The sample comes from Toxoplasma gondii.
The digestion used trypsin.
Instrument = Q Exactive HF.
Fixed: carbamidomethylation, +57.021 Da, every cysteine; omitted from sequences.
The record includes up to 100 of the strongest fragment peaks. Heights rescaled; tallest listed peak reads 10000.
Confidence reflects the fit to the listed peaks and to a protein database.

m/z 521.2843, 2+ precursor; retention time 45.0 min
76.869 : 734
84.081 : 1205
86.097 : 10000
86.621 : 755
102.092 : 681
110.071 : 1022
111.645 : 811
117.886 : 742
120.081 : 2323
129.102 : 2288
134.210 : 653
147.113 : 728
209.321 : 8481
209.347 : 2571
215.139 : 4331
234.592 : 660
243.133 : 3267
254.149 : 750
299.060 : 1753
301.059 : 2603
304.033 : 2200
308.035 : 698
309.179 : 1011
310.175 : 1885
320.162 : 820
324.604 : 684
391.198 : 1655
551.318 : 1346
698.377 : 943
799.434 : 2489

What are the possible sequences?
LETFAAVYK - almost certain, 99%

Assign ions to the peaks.
  84.081 imm K-NH3
  86.097 imm L/I
  120.081 imm F
  129.102 y1-H2O+
  147.113 y1+
  215.139 a2+
  243.133 b2+
  310.175 y2+
  320.162 internal TFA
  391.198 internal TFAA
  551.318 y5+
  698.377 y6+
  799.434 y7+

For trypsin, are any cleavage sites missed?
Zero.